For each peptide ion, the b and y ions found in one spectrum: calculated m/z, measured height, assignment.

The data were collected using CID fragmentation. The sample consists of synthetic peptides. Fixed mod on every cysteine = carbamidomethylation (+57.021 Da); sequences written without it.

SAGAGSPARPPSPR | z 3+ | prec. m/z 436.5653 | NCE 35
136.589 <1> (y2++)
159.076 <7> (b2)
175.119 <1> (y1)
180.106 <1> (y3++)
216.098 <4> (b3)
228.632 <1> (y4++)
272.172 <1> (y2)
277.158 <1> (y5++)
287.135 <7> (b4)
344.156 <1> (b5)
355.209 <1> (y6++)
359.204 <1> (y3)
378.193 <4> (b9++)
390.727 <1> (y7++)
426.720 <1> (b10++)
439.254 <1> (y8++)
456.257 <1> (y4)
482.770 <4> (y9++)
511.281 <45> (y10++)
518.762 <1> (b12++)
546.799 <5> (y11++)
553.309 <2> (y5)
567.289 <1> (b13++)
575.310 <100> (y12++)
599.278 <1> (b8)
610.828 <1> (y13++)
709.410 <1> (y6)
755.379 <1> (b9)
780.448 <1> (y7)

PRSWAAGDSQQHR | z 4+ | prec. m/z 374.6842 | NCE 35
147.417 <1> (y3+++)
156.593 <1> (y2++)
171.100 <1> (b3++)
175.119 <4> (y1)
190.103 <1> (y4+++)
219.114 <1> (y5+++)
220.622 <1> (y3++)
254.161 <4> (b2)
257.456 <1> (y6+++)
264.140 <22> (b4++)
276.463 <3> (y7+++)
284.651 <6> (y4++)
299.658 <20> (b5++)
300.142 <34> (y8+++)
312.178 <8> (y2)
323.821 <4> (y9+++)
328.167 <39> (y5++)
335.177 <18> (b6++)
341.193 <2> (b3)
363.688 <3> (b7++)
385.681 <11> (y6++)
385.848 <11> (y10+++)
414.191 <100> (y7++)
421.201 <13> (b8++)
440.236 <13> (y3)
441.206 <13> (b12+++)
449.710 <94> (y8++)
464.717 <7> (b9++)
466.892 <5> (y12+++)
485.228 <26> (y9++)
527.273 <13> (b4)
568.295 <2> (y4)
578.268 <1> (y10++)
592.776 <1> (b11++)
598.310 <20> (b5)
621.784 <1> (y11++)
655.327 <1> (y5)
661.305 <1> (b12++)
669.347 <2> (b6)
699.835 <1> (y12++)
726.368 <1> (b7)
770.354 <1> (y6)
827.375 <1> (y7)
841.395 <1> (b8)

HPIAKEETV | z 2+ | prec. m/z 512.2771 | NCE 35
219.134 <3> (y2)
235.119 <32> (b2)
274.171 <1> (b5++)
303.161 <1> (y5++)
338.692 <1> (b6++)
348.177 <2> (y3)
348.203 <2> (b3)
395.221 <1> (y7++)
403.214 <2> (b7++)
419.240 <6> (b4)
443.748 <100> (y8++)
453.738 <26> (b8++)
477.219 <3> (y4)
547.335 <2> (b5)
605.314 <4> (y5)
676.351 <16> (y6)
676.378 <16> (b6)
789.435 <32> (y7)
805.420 <5> (b7)
886.488 <40> (y8)
906.468 <1> (b8)

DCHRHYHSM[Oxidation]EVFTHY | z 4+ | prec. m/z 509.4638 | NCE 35
160.074 <1> (y2++)
182.081 <7> (y1)
190.413 <1> (b4+++)
207.066 <1> (b3++)
210.598 <1> (y3++)
236.099 <1> (b5+++)
276.065 <1> (b2)
284.132 <6> (y4++)
285.116 <2> (b4++)
319.140 <15> (y2)
333.666 <1> (y5++)
353.646 <2> (b5++)
389.503 <1> (y9+++)
398.187 <1> (y6++)
413.124 <3> (b3)
420.188 <14> (y3)
471.705 <7> (y7++)
489.543 <29> (y11+++)
503.707 <1> (b7++)
515.221 <4> (y8++)
541.577 <4> (y12+++)
547.223 <9> (b8++)
567.256 <100> (y4)
569.225 <7> (b4)
572.905 <6> (b13+++)
583.750 <3> (y9++)
587.263 <50> (y13+++)
620.740 <11> (b9++)
665.282 <3> (y10++)
666.325 <14> (y5)
685.262 <95> (b10++)
706.284 <5> (b5)
733.812 <3> (y11++)
734.796 <23> (b11++)
795.367 <12> (y6)
808.330 <12> (b12++)
858.854 <6> (b13++)
869.347 <3> (b6)
880.392 <1> (y13++)
927.383 <1> (b14++)
942.403 <1> (y7)
960.407 <1> (y14++)
1006.406 <1> (b7)
1029.435 <1> (y8)
1093.438 <1> (b8)
1166.494 <1> (y9)

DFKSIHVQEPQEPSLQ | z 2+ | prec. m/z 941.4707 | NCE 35
263.103 <1> (b2)
347.193 <1> (y3)
391.198 <2> (b3)
444.245 <57> (y4)
478.230 <2> (b4)
478.253 <2> (b8++)
573.288 <9> (y5)
591.301 <5> (b10++)
591.314 <5> (b5)
646.318 <1> (y11++)
655.330 <1> (b11++)
701.346 <1> (y6)
719.852 <8> (b12++)
728.373 <20> (b6)
746.376 <3> (y13++)
768.378 <4> (b13++)
798.399 <97> (y7)
810.423 <15> (y14++)
811.894 <12> (b14++)
827.441 <38> (b7)
868.436 <98> (b15++)
883.957 <39> (y15++)
927.442 <15> (y8)
955.500 <19> (b8)
1055.500 <23> (y9)
1084.542 <100> (b9)
1154.569 <12> (y10)
1181.595 <2> (b10)
1291.628 <21> (y11)
1309.654 <14> (b11)
1404.712 <4> (y12)
1438.696 <91> (b12)
1491.744 <9> (y13)
1535.749 <1> (b13)
1619.839 <1> (y14)
1622.781 <1> (b14)
1735.865 <2> (b15)

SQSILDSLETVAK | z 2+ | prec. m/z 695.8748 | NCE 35
216.098 <12> (b2)
218.150 <5> (y2)
303.130 <6> (b3)
317.218 <5> (y3)
374.216 <4> (y7++)
416.214 <8> (b4)
418.266 <19> (y4)
488.271 <11> (y9++)
529.298 <16> (b5)
547.309 <24> (y5)
588.330 <15> (y11++)
644.325 <22> (b6)
652.359 <20> (y12++)
660.393 <29> (y6)
731.357 <8> (b7)
747.425 <42> (y7)
844.441 <19> (b8)
862.452 <69> (y8)
973.484 <19> (b9)
975.536 <100> (y9)
1074.531 <11> (b10)
1088.620 <21> (y10)
1175.652 <92> (y11)
1244.637 <10> (b12)
1303.710 <1> (y12)

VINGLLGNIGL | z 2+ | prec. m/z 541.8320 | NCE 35
189.123 <14> (y2)
213.160 <2> (b2)
302.207 <7> (y3)
327.203 <4> (b3)
384.224 <11> (b4)
416.250 <5> (y4)
473.272 <100> (y5)
497.308 <82> (b5)
586.356 <96> (y6)
610.392 <89> (b6)
667.414 <4> (b7)
699.440 <2> (y7)
756.461 <6> (y8)
781.457 <7> (b8)
870.504 <1> (y9)
894.541 <31> (b9)
951.562 <14> (b10)
983.588 <1> (y10)

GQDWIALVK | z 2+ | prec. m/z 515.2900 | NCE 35
147.113 <2> (y1)
186.087 <23> (b2)
246.181 <12> (y2)
272.197 <1> (y5++)
301.114 <13> (b3)
359.265 <13> (y3)
422.750 <1> (y7++)
430.302 <26> (y4)
487.194 <13> (b4)
543.386 <24> (y5)
600.278 <12> (b5)
671.315 <9> (b6)
729.466 <31> (y6)
784.399 <14> (b7)
844.493 <100> (y7)
883.467 <21> (b8)

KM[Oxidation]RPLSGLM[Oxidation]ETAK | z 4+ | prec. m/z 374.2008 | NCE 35
147.113 <5> (y1)
160.102 <1> (y3++)
177.102 <1> (b4+++)
218.150 <3> (y2)
224.624 <1> (y4++)
265.149 <1> (b4++)
276.138 <1> (b2)
298.141 <11> (y5++)
300.509 <1> (b8+++)
319.198 <8> (y3)
321.691 <1> (b5++)
349.521 <75> (b9+++)
383.194 <1> (y7++)
392.535 <7> (b10+++)
393.718 <22> (b7++)
426.218 <7> (b11+++)
426.710 <7> (y8++)
432.239 <1> (b3)
448.240 <23> (y4)
450.260 <100> (b8++)
455.900 <1> (y12+++)
483.252 <1> (y9++)
523.778 <6> (b9++)
529.292 <1> (b4)
531.779 <1> (y10++)
588.299 <2> (b10++)
595.276 <4> (y5)
642.376 <1> (b5)
674.342 <1> (b12++)
729.408 <1> (b6)

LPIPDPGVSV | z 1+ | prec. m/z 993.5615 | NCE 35
304.187 <1> (y3)
324.228 <5> (b3)
361.208 <1> (y4)
421.281 <1> (b4)
458.261 <84> (y5)
536.308 <44> (b5)
573.288 <2> (y6)
633.361 <1> (b6)
670.341 <100> (y7)
690.382 <2> (b7)
783.425 <13> (y8)
789.451 <32> (b8)
876.483 <9> (b9)
880.477 <4> (y9)